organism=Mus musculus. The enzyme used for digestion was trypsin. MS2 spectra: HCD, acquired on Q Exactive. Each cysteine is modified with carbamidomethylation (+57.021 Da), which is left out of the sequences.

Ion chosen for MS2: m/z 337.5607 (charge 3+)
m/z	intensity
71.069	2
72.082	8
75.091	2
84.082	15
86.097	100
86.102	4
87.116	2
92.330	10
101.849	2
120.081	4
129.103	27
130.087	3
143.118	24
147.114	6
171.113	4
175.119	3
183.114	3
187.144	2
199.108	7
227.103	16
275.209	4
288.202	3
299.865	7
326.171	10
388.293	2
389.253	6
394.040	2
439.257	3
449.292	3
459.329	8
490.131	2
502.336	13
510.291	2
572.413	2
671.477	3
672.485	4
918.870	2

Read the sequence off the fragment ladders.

Precursor neutral mass is 1009.660 Da (m/z 337.5607, charge state 3+).

y series, reading in from the C-terminus, initial value water plus a proton (19.018):
y1 147.114: +128.096 = K
y2 275.209: +128.095 = K
y3 388.293: +113.084 = L/I
y4 459.329: +71.036 = A
y5 572.413: +113.084 = L/I
y6 671.477: +99.064 = V
Subtracting the last y ion from MH+: 339.19 = a stretch that the mass alone does not identify

From these steps alone: [339.19]VLALKK. Any L could be I.

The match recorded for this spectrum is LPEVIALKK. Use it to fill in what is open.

The gap of 339.19 is LPE, calculated 339.179.
Its calculated mass is 1009.654 Da, and the precursor gives 1009.660.

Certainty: very strong
Peak annotations: 147.114 = y1, 275.209 = y2, 388.293 = y3, 459.329 = y4, 572.413 = y5, 671.477 = y6, 449.292 = y8++, 299.865 = y8+++, 439.257 = b4, 129.103 = y1-H2O, 130.087 = y1-NH3, 199.108 = int(PE-CO), 227.103 = int(PE), 326.171 = int(PEV), 510.291 = int(PEVIA), 72.082 = imm V, 84.082 = imm K-NH3, 86.097 = imm L/I